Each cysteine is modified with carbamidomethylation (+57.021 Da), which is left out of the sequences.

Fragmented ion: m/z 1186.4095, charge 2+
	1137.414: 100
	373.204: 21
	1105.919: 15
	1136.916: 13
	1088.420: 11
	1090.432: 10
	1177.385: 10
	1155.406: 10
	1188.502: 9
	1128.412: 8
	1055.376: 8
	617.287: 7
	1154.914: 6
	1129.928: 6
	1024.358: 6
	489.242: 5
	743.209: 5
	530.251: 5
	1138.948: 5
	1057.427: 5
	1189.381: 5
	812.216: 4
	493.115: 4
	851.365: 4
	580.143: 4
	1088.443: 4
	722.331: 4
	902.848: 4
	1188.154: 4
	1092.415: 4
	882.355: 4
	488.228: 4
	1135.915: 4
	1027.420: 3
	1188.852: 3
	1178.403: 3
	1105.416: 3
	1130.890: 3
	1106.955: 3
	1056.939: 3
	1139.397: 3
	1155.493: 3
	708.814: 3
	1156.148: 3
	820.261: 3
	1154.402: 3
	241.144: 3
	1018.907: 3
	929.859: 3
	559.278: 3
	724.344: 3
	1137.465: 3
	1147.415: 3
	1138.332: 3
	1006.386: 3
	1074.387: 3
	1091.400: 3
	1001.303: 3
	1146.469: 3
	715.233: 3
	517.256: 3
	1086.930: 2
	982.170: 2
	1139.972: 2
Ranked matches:
1) M[+15.9949]DDDSYS[+79.9663]HHS[+79.9663]GLEYADPEK (probable, 90%)
2) M[+15.9949]DDDSY[+79.9663]SHHS[+79.9663]GLEYADPEK (outside chance, 5%)
PTMs: oxidation on M1, phosphorylation on S7 and phosphorylation on S10
Formula: C92H132N24O44P2S
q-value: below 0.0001
Protein match: Caveolin-2 (CAV2, P51636)
Position in protein: 14-32
Species: Homo sapiens
Measured neutral mass: 2370.804 Da
Fragment assignments for the leading candidate: 1137.414 is p-98(2+) | 373.204 is y3 | 1177.385 is p-18(2+) | 1188.502 is y10 | 1055.376 is y17(2+) | 743.209 is b6 | 812.216 is b7-98 | 493.115 is b4 | 851.365 is y7 | 580.143 is b5 | 722.331 is y6 | 488.228 is y4 | 1154.402 is p-64(2+) | 559.278 is y5 | 1006.386 is y17-98(2+)

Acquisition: The sample was prepared from Homo sapiens. Protein cleavage by trypsin. Measurements were performed with autoflex as the instrument.